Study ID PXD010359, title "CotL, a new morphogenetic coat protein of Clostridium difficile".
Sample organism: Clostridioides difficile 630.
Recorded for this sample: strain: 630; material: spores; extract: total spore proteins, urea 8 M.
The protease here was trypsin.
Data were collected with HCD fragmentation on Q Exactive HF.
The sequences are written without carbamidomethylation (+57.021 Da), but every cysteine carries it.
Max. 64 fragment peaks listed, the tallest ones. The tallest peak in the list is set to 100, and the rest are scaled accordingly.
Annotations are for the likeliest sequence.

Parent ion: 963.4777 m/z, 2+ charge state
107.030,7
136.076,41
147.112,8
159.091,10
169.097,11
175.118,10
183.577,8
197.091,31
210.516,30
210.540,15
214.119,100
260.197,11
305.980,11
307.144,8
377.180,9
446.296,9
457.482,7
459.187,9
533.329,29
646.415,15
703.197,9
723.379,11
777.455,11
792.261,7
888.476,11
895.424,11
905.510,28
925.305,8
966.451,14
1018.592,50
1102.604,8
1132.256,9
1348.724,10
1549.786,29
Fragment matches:
ion	m/z
imm. Y	136.08
y_1	147.11
b_2-NH3	197.09
b_2	214.12
y_2	260.20
b_3	377.18
y_4	446.30
y_5	533.33
y_6	646.42
y_7	777.46
b_7-NH3	792.26
y_8-NH3	888.48
y_8	905.51
y_9	1018.59
y_14	1549.79
Proposed peptides:
* VNYSDDDVIQMLSSVLK - 0.99
Modified residues: none
Calculated monoisotopic mass: 1924.9452 Da
Intensity explained: 66%
Protein: Sporulation protein yyac (CD630_01290, Q18CL8)